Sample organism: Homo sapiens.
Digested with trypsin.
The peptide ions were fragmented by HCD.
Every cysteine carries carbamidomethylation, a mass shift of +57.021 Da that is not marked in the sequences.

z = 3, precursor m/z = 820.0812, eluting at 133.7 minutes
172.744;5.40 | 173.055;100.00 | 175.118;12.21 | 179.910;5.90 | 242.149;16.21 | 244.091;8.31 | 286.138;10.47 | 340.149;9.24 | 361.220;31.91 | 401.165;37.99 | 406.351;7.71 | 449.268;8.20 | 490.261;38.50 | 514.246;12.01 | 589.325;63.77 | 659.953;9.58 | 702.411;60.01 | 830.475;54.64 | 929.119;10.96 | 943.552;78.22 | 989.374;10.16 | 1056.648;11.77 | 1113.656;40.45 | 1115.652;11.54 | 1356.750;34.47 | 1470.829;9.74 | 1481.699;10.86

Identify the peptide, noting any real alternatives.
[Carbamyl]-ELDLSNNCLGDAGILQLVESVR
Assignment confidence: 99%

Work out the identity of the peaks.
173.06	b1+
175.12	y1+
242.15	int(LQ)
244.09	int(GDA)
286.14	b2+
361.22	y3+
401.17	b3+
490.26	y4+
514.25	b4+
589.33	y5+
702.41	y6+
830.48	y7+
943.55	y8+
1056.65	y9+
1113.66	y10+
1356.75	y13+

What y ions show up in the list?
y1, y3, y4, y5, y6, y7, y8, y9, y10 and y13.